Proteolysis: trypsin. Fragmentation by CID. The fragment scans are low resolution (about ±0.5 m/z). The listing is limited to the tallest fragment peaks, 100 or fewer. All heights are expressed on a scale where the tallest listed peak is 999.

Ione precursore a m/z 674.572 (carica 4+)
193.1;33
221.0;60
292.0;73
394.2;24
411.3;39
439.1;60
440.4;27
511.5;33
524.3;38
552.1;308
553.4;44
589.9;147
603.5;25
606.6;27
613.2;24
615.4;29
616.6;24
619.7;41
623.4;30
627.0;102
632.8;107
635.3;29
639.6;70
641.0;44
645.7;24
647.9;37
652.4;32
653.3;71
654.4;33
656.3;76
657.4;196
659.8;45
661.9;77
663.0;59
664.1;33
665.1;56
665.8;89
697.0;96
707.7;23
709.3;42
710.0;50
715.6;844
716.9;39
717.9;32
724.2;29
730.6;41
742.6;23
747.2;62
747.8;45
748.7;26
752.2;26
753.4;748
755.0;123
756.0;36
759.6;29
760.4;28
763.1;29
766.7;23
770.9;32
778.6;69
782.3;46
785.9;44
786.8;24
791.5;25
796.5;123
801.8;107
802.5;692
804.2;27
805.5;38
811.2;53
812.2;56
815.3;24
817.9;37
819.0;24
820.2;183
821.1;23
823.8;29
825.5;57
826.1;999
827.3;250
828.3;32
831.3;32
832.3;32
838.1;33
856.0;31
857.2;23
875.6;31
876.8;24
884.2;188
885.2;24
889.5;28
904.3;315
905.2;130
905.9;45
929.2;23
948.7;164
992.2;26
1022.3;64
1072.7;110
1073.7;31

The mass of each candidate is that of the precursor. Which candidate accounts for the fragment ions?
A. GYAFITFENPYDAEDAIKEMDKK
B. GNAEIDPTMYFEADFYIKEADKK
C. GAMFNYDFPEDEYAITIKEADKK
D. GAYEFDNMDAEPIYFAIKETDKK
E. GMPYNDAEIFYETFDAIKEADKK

A, sequence GYAFITFENPYDAEDAIKEMDKK. The b and y ions that match come to 21 for A, 9 for B, 9 for C, 10 for D and 5 for E.

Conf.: 99%
Labelled peaks: 715.6 y18+++ | 753.4 y19+++ | 802.5 y20+++ | 552.1 b5 | 884.2 y15++ | 948.7 y16++ | 589.9 y15+++ | 1072.7 y18++ | 632.8 y16+++ | 697.0 y12++ | 292.0 b3 | 653.3 b6 | 221.0 b2 | 439.1 b4 | 654.4 b6 13C